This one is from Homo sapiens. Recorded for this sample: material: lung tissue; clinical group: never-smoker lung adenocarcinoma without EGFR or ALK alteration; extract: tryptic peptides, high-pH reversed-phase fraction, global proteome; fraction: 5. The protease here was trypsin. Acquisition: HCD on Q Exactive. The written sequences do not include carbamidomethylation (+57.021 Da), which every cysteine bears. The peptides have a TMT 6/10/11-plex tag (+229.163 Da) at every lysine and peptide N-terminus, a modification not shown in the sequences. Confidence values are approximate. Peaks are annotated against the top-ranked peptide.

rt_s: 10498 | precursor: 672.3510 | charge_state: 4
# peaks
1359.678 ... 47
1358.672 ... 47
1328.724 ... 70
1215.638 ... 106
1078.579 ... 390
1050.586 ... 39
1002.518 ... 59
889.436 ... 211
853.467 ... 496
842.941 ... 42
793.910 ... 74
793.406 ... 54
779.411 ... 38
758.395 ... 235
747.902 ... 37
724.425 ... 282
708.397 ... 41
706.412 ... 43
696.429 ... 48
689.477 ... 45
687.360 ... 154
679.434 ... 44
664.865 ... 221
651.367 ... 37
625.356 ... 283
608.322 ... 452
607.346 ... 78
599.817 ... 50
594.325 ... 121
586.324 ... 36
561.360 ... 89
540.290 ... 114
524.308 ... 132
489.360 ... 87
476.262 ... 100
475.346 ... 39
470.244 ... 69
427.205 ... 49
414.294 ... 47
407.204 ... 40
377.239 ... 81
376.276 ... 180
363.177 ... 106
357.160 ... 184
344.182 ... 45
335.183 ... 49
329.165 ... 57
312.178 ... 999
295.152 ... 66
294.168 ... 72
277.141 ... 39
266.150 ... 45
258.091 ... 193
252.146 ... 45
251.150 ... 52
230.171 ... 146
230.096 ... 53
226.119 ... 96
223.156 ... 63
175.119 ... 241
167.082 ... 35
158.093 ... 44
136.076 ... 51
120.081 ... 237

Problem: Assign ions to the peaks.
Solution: 120.08 is immonium F, 158.09 is y1-NH3+, 175.12 is y1+, 223.16 is HI-CO internal, 226.12 is PQ internal, 230.10 is PC-CO internal, 230.17 is whole tag, 251.15 is HI internal, 258.09 is PC internal, 294.17 is y2-H2O+, 295.15 is y2-NH3+, 312.18 is y2+, 344.18 is y5++, 357.16 is PCV internal, 363.18 is PQH internal, 377.24 is b1+, 427.21 is y3+, 470.24 is IPCV internal, 476.26 is PQHI internal, 524.31 is b2+, 540.29 is y4+, 607.35 is b3-H2O+, 608.32 is b8++, 625.36 is b3+, 664.87 is b9++, 687.36 is y5+, 696.43 is a4+, 706.41 is b4-H2O+, 724.43 is b4+, 758.40 is y6+, 793.41 is b11++, 793.91 is b11++ iso1, 842.94 is b12++, 853.47 is b5+, 889.44 is y7+, 1002.52 is y8+, 1050.59 is a7+, 1078.58 is b7+, 1215.64 is b8+, 1328.72 is b9+, 1358.67 is y11+, 1359.68 is y11+ iso1

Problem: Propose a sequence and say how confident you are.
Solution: FFTVEPQHIPCVLMAFLDHR (0.99)